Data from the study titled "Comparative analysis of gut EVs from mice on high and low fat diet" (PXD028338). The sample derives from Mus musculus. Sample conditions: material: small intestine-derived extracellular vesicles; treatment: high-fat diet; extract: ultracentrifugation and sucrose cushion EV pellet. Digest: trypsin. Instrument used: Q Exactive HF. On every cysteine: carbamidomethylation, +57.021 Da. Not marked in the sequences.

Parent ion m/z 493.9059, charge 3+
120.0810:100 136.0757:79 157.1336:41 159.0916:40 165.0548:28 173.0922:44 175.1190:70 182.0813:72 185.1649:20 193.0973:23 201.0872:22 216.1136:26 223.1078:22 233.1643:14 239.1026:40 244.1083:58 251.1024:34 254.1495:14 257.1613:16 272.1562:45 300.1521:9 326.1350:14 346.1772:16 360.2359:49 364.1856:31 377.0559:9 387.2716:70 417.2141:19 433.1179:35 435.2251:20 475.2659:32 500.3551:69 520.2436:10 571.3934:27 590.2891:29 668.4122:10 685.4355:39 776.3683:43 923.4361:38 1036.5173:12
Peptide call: AEGWLFWDDGKR
Conf.: 99%
Competing matches: none in contention
Mods: none
Elemental formula: C69H94N18O19
Monoisotopic mass: 1478.6943 Da
Precursor error: +1.1 ppm
Bond coverage: 8 of 11
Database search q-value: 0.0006
Organism: Mus musculus
Observed mass: 1478.696 Da
Order not fixed by the main ion series: A1-E2, G3-W4, G10-K11
Interpreted peaks:
120.0810 100 imm. F
136.0757 79 ?
157.1336 41 ?
159.0916 40 imm. W
165.0548 28 ?
173.0922 44 a2+
175.1190 70 y1+
182.0813 72 ?
185.1649 20 ?
193.0973 23 ?
201.0872 22 b2+
216.1136 26 ?
223.1078 22 ?
233.1643 14 ?
239.1026 40 ?
244.1083 58 ?
251.1024 34 ?
254.1495 14 ?
257.1613 16 ?
272.1562 45 ?
300.1521 9 ?
326.1350 14 ?
346.1772 16 ?
360.2359 49 y3+
364.1856 31 ?
377.0559 9 ?
387.2716 70 ?
417.2141 19 ?
433.1179 35 ?
435.2251 20 ?
475.2659 32 y4+
500.3551 69 ?
520.2436 10 ?
571.3934 27 ?
590.2891 29 y5+
668.4122 10 ?
685.4355 39 ?
776.3683 43 y6+
923.4361 38 y7+
1036.5173 12 y8+